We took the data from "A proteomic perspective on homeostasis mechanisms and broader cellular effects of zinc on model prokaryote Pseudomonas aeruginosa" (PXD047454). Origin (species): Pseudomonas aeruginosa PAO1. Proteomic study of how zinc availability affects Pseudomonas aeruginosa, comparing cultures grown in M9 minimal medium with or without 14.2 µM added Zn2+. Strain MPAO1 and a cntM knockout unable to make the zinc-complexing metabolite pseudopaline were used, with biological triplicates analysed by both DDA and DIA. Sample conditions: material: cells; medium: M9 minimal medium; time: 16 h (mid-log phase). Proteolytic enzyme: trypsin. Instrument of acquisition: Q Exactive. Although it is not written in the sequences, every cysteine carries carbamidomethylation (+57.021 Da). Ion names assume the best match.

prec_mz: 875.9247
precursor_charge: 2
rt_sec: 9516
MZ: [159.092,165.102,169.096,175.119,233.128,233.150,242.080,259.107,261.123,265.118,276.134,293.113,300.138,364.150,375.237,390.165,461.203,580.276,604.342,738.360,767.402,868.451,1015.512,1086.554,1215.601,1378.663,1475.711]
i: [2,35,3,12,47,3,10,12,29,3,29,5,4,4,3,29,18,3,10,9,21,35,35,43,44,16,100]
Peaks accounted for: y1 = 175.119, int(PY-CO) = 233.128, b2-NH3 = 259.107, int(PY) = 261.123, int(TY) = 265.118, b2 = 276.134, int(YE) = 293.113, int(YEA) = 364.150, y3 = 375.237, int(PYE) = 390.165, int(PYEA) = 461.203, y6 = 604.342, y13++ = 738.360, y7 = 767.402, y8 = 868.451, y9 = 1015.512, y10 = 1086.554, y11 = 1215.601, y12 = 1378.663, y13 = 1475.711
ID: FQPYEAFTYSAASLR
ID confidence: very high
Elemental formula: C82H115N19O24; Monoisotopic mass: 1749.8362 Da; Share of listed intensity explained: 89%; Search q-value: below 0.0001; Source protein: Type IV pilus inner membrane component PilP (pilP, G3XCX7); Residues: 48-62; Precursor neutral mass: 1749.835 Da; Residues the ladder does not order: F1-Q2, S10-A12, S13-L14